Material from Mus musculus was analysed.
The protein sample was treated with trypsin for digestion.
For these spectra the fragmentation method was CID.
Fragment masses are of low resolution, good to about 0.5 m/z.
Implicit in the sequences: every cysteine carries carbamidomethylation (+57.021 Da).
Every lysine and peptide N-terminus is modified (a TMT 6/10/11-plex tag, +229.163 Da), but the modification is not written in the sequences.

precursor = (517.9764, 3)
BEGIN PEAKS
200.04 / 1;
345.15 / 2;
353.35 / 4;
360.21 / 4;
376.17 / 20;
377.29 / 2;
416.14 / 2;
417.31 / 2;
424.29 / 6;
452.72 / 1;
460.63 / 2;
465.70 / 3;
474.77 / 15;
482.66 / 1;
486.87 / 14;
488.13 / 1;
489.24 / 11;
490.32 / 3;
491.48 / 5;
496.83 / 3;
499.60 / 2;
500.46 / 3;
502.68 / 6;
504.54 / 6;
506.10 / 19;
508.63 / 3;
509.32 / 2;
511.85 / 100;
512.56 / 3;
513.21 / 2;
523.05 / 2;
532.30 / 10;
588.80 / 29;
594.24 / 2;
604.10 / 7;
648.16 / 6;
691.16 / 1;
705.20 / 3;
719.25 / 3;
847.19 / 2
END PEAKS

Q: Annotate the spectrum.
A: 376.17 y1 +K, 489.24 y2 +L, 604.10 y3 +D, 705.20 y4 +T, 417.31 y5^2 +Q, 648.16 b4, 719.25 b5 +A, 360.21 b5^2, 424.29 b6^2 +Q, 474.77 b7^2 +T, 532.30 b8^2 +D, 465.70 b7-H2O^2, 588.80 b9^2 or y9^2, 511.85 precursor-H2O^3, 377.29 y1 isotope, 490.32 y2 isotope

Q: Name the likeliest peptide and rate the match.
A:
* FTAVAQTDLK (prob. 99%)

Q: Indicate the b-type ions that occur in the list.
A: b4, b5, b6, b7 and b8.

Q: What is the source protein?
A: Glia-derived nexin (Serpine2, Q07235), residues 296 to 305.